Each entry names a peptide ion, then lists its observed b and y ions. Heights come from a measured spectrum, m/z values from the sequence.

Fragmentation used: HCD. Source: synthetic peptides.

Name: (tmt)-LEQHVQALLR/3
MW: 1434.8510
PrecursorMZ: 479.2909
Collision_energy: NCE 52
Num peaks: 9
175.119 44 y1
288.203 7 y2
343.254 58 b1
369.211 5 b4++
401.287 5 y3
472.297 100 b2
600.355 47 b3
699.451 5 y6
737.414 4 b4

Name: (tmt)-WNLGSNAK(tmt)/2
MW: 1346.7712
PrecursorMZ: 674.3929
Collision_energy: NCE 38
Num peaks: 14
376.276 83 y1
416.250 70 b1
447.313 43 y2
530.292 100 b2
561.356 30 y3
643.377 41 b3
648.388 29 y4
700.398 24 b4
705.409 88 y5
787.430 17 b5
818.493 39 y6
901.473 26 b6
932.536 58 y7
972.510 15 b7

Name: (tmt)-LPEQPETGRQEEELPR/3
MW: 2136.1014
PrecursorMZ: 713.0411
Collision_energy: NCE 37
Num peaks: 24
175.119 30 y1
272.172 33 y2
343.254 100 b1
385.256 34 y3
440.307 2 b2
514.298 15 y4
557.286 2 y9++
569.350 21 b3
607.810 18 y10++
619.341 3 b9++
643.341 9 y5
697.408 19 b4
720.857 9 y12++
747.891 2 b11++
772.384 4 y6
784.887 9 y13++
812.412 5 b12++
849.408 2 y14++
876.934 14 b13++
897.935 38 y15++
900.442 6 y7
923.504 3 b6
933.476 4 b14++
982.002 3 b15++

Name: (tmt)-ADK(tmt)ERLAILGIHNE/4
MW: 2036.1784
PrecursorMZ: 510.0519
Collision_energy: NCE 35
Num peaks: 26
148.060 6 y1
262.103 18 y2
301.207 2 b1
353.550 5 b5+++
387.250 2 b3++
399.162 9 y3
414.924 3 b7+++
416.234 4 b2
451.771 3 b4++
452.619 2 b8+++
490.313 6 b9+++
509.320 76 b10+++
529.822 2 b5++
541.324 2 y12+++
547.015 80 b11+++
569.268 2 y5
579.667 1 y13+++
586.364 1 b6++
592.701 8 b12+++
621.882 3 b7++
630.716 2 b13+++
678.424 5 b8++
682.352 2 y6
734.966 5 b9++
763.477 100 b10++
820.019 24 b11++

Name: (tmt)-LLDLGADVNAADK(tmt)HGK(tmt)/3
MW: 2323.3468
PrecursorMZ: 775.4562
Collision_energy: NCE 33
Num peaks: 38
285.682 2 y3++
343.254 54 b1
376.276 31 y1
433.297 47 y2
456.338 23 b2
464.311 64 y4++
521.824 7 y5++
557.343 9 y6++
570.356 39 y3
571.365 100 b3
592.861 9 y7++
649.883 8 y8++
684.449 17 b4
699.417 27 y9++
741.471 19 b5
756.930 5 y10++
792.449 4 y11++
812.508 10 b6
820.960 10 y12++
877.502 19 y13++
878.006 20 b13++
927.535 50 b7
935.015 10 y14++
946.536 6 b14++
975.046 3 b15++
991.557 12 y15++
1026.603 11 b8
1042.641 7 y5
1113.678 10 y6
1140.646 10 b9
1184.715 7 y7
1211.683 5 b10
1282.720 4 b11
1298.758 8 y8
1397.747 18 b12
1512.854 2 y10
1640.912 3 y12
1753.996 2 y13

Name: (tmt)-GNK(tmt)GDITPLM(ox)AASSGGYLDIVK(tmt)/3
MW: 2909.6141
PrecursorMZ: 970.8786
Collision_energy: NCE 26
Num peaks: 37
376.276 60 y1
465.774 60 b5++
475.344 48 y2
522.316 15 b6++
572.840 55 b7++
588.428 43 y3
590.842 2 y9++
677.908 32 b9++
703.455 48 y4
751.426 48 b10++
778.913 2 y13++
786.945 52 b11++
816.539 40 y5
822.463 100 b12++
865.979 52 b13++
883.982 52 y15++
909.495 32 b14++
930.541 8 b5
934.505 12 y16++
938.006 27 b15++
966.517 40 b16++
979.603 20 y6
1036.624 25 y7
1043.625 10 b6
1048.048 38 b17++
1048.561 43 y18++
1093.646 35 y8
1104.590 25 b18++
1144.673 32 b7
1162.104 25 b19++
1180.677 22 y9
1218.646 18 b20++
1267.710 30 y10
1268.180 15 b21++
1338.747 12 y11
1354.809 2 b9
1409.784 10 y12

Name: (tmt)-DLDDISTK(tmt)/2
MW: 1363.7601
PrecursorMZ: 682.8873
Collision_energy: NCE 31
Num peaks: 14
345.197 28 b1
376.276 21 y1
458.281 12 b2
477.323 12 y2
564.355 30 y3
573.308 54 b3
677.440 77 y4
688.335 100 b4
792.466 56 y5
801.419 22 b5
888.451 8 b6
907.493 18 y6
989.499 6 b7
1020.577 20 y7

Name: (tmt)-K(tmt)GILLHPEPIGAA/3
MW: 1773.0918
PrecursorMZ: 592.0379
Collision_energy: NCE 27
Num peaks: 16
161.092 4 y2
218.114 4 y3
331.198 2 y4
379.270 2 b3++
428.250 73 y5
435.812 5 b4++
492.355 24 b5++
560.884 100 b6++
609.410 2 b7++
654.346 8 y7
673.932 77 b8++
779.000 4 b10++
807.511 3 b11++
843.029 1 b12++
983.702 4 b5
1120.761 1 b6

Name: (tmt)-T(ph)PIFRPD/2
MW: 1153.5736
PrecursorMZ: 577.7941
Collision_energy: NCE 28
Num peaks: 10
231.098 12 y2
387.199 7 y3
411.184 90 b1
462.749 40 b5++
511.275 4 b6++
534.267 11 y4
621.321 8 b3
647.351 3 y5
744.404 100 y6
768.389 5 b4

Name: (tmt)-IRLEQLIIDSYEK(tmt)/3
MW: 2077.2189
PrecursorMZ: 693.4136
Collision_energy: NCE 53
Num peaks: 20
250.181 33 b2++
253.163 8 y2++
306.723 5 b3++
343.254 37 b1
371.245 100 b4++
376.276 64 y1
435.274 79 b5++
491.816 19 b6++
499.355 18 b2
505.318 36 y2
548.358 6 b7++
612.439 4 b3
662.414 2 b9++
668.382 8 y3
741.482 48 b4
755.414 12 y4
869.541 32 b5
982.625 11 b6
1095.709 4 b7
1323.820 2 b9

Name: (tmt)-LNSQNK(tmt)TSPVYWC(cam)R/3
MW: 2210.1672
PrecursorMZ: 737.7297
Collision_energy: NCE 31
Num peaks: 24
175.119 72 y1
335.150 15 y2
343.254 42 b1
457.297 20 b2
521.229 12 y3
544.329 7 b3
572.348 47 b6++
622.872 58 b7++
666.388 100 b8++
672.388 12 b4
713.379 21 y9++
714.914 8 b9++
764.448 90 b10++
770.401 19 y10++
786.431 13 b5
834.430 12 y11++
845.980 92 b11++
877.946 22 y12++
880.413 63 y6
934.967 73 y13++
939.020 29 b12++
967.445 40 y7
1019.035 56 b13++
1068.493 36 y8

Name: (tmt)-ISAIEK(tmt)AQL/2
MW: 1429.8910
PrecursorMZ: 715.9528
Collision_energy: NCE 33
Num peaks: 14
260.160 3 y2
343.254 57 b1
430.286 23 b2
501.323 20 b3
550.858 37 b6++
586.376 47 b7++
614.407 19 b4
650.405 100 b8++
688.456 21 y4
743.450 20 b5
817.498 18 y5
930.582 11 y6
1001.619 8 y7
1088.651 41 y8